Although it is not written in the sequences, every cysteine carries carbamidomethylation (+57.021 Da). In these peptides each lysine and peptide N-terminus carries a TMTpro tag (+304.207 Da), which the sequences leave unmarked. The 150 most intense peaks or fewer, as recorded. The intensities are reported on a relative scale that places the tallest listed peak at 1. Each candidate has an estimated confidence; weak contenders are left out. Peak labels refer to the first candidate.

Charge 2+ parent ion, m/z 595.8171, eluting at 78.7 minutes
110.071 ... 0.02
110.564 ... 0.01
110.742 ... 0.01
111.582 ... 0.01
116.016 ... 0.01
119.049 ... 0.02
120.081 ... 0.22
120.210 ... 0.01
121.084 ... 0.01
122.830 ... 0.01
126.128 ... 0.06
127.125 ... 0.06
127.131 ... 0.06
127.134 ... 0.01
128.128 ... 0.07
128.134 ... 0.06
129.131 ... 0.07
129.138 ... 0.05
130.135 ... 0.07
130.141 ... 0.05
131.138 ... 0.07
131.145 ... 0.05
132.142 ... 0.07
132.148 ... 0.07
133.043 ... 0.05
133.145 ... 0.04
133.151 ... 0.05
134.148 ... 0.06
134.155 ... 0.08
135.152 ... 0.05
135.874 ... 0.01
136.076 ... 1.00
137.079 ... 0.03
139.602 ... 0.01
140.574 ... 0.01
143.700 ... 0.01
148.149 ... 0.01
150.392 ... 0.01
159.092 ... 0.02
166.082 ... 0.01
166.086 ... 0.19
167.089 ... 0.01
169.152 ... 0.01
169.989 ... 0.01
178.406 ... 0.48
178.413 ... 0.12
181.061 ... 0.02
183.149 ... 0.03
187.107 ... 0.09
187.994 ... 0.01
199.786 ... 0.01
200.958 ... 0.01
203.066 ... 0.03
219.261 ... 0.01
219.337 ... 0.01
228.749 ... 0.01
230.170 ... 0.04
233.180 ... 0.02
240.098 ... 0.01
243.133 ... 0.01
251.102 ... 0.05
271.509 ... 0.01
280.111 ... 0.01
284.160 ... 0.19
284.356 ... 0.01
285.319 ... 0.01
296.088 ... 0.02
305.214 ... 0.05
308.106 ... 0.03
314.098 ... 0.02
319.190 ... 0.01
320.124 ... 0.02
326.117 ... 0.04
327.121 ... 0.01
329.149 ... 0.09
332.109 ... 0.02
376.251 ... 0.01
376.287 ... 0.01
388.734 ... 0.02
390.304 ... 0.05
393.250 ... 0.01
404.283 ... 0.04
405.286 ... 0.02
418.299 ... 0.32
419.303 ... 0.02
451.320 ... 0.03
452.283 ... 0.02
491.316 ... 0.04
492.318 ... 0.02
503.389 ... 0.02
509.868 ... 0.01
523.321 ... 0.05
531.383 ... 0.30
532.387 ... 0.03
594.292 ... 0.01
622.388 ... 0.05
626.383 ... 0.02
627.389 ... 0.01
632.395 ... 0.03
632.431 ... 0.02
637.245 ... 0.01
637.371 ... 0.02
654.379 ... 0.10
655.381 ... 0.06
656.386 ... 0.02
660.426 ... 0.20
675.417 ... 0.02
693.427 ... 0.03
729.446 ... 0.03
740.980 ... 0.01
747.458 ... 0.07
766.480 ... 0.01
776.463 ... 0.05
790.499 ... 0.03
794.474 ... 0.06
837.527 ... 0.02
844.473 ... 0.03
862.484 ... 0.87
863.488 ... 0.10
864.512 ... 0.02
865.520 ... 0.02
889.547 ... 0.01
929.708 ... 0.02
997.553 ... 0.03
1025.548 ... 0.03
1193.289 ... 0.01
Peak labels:
- y1 +F, 166.086
- y2 +Y, 329.149
- b1 +L, 418.299
- b2 +L, 531.383
- b3 +E, 660.426
- b4 +S, 747.458
- b5 +D, 862.484
- b6 +Y, 1025.548
- b4-H2O, 729.446
- b5-H2O, 844.473
- a1, 390.304
- a2, 503.389
- a3, 632.431
- a6, 997.553
- int SD, 203.066
- int LE, 243.133
- int ESD-H2O, 314.098
- int ESD, 332.109
- immonium F, 120.081
- immonium Y, 136.076
- whole tag, 305.214
- reporter ion, 126.128
- reporter ion, 127.125
- reporter ion, 127.131
- reporter ion, 127.134
- reporter ion, 128.128
- reporter ion, 128.134
- reporter ion, 129.131
- reporter ion, 129.138
- reporter ion, 130.135
- reporter ion, 130.141
- reporter ion, 131.138
- reporter ion, 131.145
- reporter ion, 132.142
- reporter ion, 132.148
- reporter ion, 133.145
- reporter ion, 133.151
- reporter ion, 134.148
- reporter ion, 134.155
- reporter ion, 135.152
- immonium F isotope, 121.084
- immonium Y isotope, 137.079
- y1 isotope, 167.089
- b1 isotope, 419.303
- b2 isotope, 532.387
- b5 isotope, 863.488
Suggested sequence: LLESDYF
ID confidence: 90%
Chemical formula: C50[13C]7H84N8[15N]2O17; Calculated mass: 1189.6191 Da; Share of listed intensity explained: 67%; Bonds covered: 6 of 6; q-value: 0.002; Precursor neutral mass: 1189.620 Da; Peptide ends: one end was not made by the enzyme; Residues whose order the peaks leave open: none

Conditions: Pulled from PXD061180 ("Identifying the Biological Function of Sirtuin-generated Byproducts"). This one is from Homo sapiens. Conditions of this sample: strain: HCT116; material: cell lysate; extract: soluble fraction after 48-58 °C heat gradient; multiplexed treatments: water control, O-acetyl-ADP-ribose, ADP-ribose, nicotinamide, NAD, AMP (1 mM each). The digesting enzyme was trypsin. The fragmentation method was HCD, and the measurements were made on Orbitrap Fusion Lumos.